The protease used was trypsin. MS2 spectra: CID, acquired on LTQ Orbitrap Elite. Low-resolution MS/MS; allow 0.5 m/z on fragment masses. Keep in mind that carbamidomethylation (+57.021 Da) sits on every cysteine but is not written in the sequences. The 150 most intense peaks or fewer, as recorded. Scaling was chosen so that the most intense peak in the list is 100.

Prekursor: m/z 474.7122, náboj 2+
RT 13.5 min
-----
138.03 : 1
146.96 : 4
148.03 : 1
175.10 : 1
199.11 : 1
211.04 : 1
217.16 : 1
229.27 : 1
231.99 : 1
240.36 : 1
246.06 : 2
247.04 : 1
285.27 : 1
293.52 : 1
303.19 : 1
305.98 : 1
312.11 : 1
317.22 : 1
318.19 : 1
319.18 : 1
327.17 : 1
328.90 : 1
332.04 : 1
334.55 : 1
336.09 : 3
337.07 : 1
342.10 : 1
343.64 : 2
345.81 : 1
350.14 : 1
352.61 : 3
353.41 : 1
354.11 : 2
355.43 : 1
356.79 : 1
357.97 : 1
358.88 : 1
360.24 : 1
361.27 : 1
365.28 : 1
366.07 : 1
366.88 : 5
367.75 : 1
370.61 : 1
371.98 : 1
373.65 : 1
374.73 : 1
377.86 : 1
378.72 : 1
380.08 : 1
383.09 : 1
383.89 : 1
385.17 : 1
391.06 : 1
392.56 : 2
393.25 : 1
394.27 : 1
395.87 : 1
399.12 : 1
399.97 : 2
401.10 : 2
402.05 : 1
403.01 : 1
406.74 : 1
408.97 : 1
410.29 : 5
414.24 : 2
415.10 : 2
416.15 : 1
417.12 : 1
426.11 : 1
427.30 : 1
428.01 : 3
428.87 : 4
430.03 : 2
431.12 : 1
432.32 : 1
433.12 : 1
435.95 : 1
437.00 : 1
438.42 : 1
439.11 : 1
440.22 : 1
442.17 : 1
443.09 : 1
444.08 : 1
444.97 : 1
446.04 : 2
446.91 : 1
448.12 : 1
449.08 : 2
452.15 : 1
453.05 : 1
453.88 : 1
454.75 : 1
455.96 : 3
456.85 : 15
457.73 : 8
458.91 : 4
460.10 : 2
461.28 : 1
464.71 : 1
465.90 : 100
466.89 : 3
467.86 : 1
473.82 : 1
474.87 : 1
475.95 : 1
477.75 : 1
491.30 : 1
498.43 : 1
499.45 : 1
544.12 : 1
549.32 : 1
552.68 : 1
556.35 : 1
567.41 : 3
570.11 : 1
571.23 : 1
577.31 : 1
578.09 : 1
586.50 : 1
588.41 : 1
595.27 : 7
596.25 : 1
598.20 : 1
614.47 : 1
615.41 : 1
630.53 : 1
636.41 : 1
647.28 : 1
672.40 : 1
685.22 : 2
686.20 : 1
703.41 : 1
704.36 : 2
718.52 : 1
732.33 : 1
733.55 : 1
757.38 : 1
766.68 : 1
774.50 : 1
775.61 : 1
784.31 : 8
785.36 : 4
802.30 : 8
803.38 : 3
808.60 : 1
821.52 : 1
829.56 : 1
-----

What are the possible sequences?
#1 ESHPHDVQ - 0.99

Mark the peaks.
y1 146.96 | y2 246.06 | y5 595.27 | y6^2 366.88 | y7^2 410.29 | b7 802.30 | b3-18 336.09 | b7-18 784.31 | parent-18^2 465.90 | y5 isotope 596.25 | b7-18 isotope 785.36 | b7 isotope 803.38

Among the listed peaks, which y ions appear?
y1, y2, y5, y6 and y7.

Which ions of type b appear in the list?
b7.